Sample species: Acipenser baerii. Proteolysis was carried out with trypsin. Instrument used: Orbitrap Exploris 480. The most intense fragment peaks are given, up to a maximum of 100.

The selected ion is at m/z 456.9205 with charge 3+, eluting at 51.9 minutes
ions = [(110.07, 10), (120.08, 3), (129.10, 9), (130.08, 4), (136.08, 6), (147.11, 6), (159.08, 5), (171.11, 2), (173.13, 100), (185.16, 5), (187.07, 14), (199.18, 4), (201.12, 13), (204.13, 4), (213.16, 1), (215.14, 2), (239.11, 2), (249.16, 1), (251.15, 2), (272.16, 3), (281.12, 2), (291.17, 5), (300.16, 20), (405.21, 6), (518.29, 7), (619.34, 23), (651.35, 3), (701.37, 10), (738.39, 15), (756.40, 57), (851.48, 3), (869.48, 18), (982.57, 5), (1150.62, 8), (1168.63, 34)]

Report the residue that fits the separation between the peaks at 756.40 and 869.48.
Observed 113.08, residue mass 113.08, matched to leucine or isoleucine (L/I).

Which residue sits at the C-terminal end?
Lysine [K].

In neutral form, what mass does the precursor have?
From (m/z − 1.00728) × 3 we get 1367.740 Da.

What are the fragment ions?
y1 147.11
y2 204.13
y3 291.17
y4 405.21
y5 518.29
y6 619.34
y7 756.40
y8 869.48
y9 982.57
y11 1168.63
b2 201.12
y1-18 129.10
y7-18 738.39
y11-18 1150.62
a2 173.13
internal GE-28 159.08
internal LG 171.11
internal GE 187.07
internal TL 215.14
internal HT 239.11
internal IH 251.15
internal LGE 300.16
Imm-H 110.07

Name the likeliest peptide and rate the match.
SLGELIHTLNSGK 99%